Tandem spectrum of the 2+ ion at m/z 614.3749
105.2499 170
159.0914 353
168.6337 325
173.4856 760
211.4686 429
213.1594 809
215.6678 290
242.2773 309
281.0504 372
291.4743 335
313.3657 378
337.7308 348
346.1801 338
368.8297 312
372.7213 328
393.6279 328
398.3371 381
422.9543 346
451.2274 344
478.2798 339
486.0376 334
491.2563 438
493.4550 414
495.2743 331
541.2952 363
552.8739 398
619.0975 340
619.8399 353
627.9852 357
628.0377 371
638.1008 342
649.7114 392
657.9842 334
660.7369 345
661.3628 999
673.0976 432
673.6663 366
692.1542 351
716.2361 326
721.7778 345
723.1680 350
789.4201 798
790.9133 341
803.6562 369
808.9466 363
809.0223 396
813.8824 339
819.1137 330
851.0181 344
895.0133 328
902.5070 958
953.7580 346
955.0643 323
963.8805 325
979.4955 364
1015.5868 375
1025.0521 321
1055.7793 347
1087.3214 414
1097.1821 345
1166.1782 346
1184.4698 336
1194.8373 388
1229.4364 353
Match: VLLLQGLSASAR, probability 0.90
Explained intensity: 17% | Source protein: EF-hand domain-containing protein (CHLRE_06g283634v5, A0A2K3DPT9) | Measured neutral mass: 1226.735 Da
Assigned peaks:
* 491.2563 = y5
* 661.3628 = y7
* 789.4201 = y8
* 902.5070 = y9
* 1015.5868 = y10
* 213.1594 = b2

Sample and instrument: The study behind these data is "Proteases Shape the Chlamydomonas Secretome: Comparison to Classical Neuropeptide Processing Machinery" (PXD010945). Species of origin: Chlamydomonas reinhardtii. Conditions of this sample: material: soluble secretome of mating gametes; extract: SDS-PAGE gel slice, tryptic digest. Proteins were subjected to digestion with trypsin. Measurements were performed with Orbitrap Fusion as the instrument.